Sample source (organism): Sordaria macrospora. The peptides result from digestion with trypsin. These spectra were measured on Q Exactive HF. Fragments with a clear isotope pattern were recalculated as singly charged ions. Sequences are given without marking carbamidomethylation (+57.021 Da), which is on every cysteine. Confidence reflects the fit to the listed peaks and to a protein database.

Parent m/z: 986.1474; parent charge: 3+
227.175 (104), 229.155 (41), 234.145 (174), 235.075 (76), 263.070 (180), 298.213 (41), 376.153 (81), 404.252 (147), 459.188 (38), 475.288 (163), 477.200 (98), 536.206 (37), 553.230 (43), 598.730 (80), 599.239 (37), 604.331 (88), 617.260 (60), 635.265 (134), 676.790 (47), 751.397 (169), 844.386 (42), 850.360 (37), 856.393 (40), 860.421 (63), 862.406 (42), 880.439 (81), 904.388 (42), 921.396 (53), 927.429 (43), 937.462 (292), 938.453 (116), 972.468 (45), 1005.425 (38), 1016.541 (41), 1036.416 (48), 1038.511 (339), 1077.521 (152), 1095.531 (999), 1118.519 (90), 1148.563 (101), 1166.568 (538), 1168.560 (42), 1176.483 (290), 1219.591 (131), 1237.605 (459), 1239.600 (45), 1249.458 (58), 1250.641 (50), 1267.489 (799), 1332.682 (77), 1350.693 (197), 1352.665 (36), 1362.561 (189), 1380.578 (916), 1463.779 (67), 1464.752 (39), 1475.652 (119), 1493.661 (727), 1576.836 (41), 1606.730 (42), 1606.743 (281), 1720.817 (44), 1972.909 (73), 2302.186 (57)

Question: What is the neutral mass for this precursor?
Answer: Evaluating 3 × (m/z − 1.00728) gives 2955.420 Da.

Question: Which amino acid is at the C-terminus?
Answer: K, that is, lysine.

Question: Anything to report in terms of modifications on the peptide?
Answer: Yes. Mods: deamidation on N1 and oxidation on M2.

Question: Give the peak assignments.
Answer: 227.175 (internal-IL) | 234.145 (y2) | 235.075 (a2) | 263.070 (b2) | 298.213 (internal-AIL) | 376.153 (b3) | 404.252 (y4) | 459.188 (b4-H2O) | 475.288 (y5) | 477.200 (b4) | 604.331 (y6) | 617.260 (b6-H2O) | 635.265 (b6) | 751.397 (y7) | 850.360 (b8) | 880.439 (y8) | 921.396 (b9) | 937.462 (y9) | 1036.416 (b10) | 1038.511 (y10) | 1077.521 (y11-H2O) | 1095.531 (y11) | 1148.563 (y12-H2O) | 1166.568 (y12) | 1219.591 (y13-H2O) | 1237.605 (y13) | 1267.489 (b12) | 1332.682 (y14-H2O) | 1350.693 (y14) | 1362.561 (b13-H2O) | 1380.578 (b13) | 1463.779 (y15) | 1475.652 (b14-H2O) | 1493.661 (b14) | 1606.743 (b15)

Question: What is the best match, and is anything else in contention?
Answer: N(+0.98)M(+15.99)ITGTSQADCAILIIAAGTGEFEAGISK (99%)

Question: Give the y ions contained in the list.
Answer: y2, y4, y5, y6, y7, y8, y9, y10, y11, y12, y13, y14 and y15.

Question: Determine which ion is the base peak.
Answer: The annotation at m/z 1095.531 is y11, which stands for the last 11 residues (GTGEFEAGISK), charge 1+.

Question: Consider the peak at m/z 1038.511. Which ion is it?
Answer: The peak at m/z 1038.511 is assigned to y10, which represents the last 10 residues (TGEFEAGISK), charge 1+.